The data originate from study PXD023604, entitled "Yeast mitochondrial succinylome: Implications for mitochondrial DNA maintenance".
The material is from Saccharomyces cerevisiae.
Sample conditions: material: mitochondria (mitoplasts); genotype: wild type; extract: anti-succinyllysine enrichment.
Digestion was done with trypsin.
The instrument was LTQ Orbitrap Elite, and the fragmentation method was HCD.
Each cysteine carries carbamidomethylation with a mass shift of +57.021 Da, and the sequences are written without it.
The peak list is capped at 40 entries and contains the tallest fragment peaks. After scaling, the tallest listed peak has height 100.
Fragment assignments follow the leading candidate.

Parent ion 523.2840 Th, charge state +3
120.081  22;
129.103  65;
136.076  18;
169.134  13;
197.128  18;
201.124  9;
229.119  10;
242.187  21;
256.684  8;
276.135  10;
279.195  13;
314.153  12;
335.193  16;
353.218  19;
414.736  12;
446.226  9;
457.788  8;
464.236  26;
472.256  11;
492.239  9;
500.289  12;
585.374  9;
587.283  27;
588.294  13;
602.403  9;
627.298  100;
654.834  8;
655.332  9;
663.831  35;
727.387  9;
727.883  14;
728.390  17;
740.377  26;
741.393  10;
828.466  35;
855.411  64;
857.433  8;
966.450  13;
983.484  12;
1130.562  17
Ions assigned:
627.30 → y5
129.10 → y1-H2O
855.41 → y7
663.83 → y11^2
828.47 → b7
587.28 → int. PVFQD
740.38 → y6
464.24 → y4
120.08 → immonium F
242.19 → b2
136.08 → immonium Y
197.13 → int. PV
728.39 → y12^2+i
335.19 → y3
727.88 → y12^2
169.13 → int. PV-CO
966.45 → y8-NH3
314.15 → y5^2
414.74 → b7^2
472.26 → int. PVFQ
229.12 → int. DL
276.14 → int. FQ
446.23 → y4-H2O
585.37 → b5
201.12 → int. DL-CO
492.24 → y8^2
655.33 → y11-H2O^2+i
654.83 → y11-H2O^2
Proposed sequence: LKPVFQDLYESTK (near certain)
Modified residues: none; Error: +0.5 ppm; Explained intensity: 82%; Protein match: Ketol-acid reductoisomerase, mitochondrial (ILV5, P06168); Location: 335-347; Species: Saccharomyces cerevisiae; Precursor neutral mass: 1566.830 Da; Termini: one end was not made by the enzyme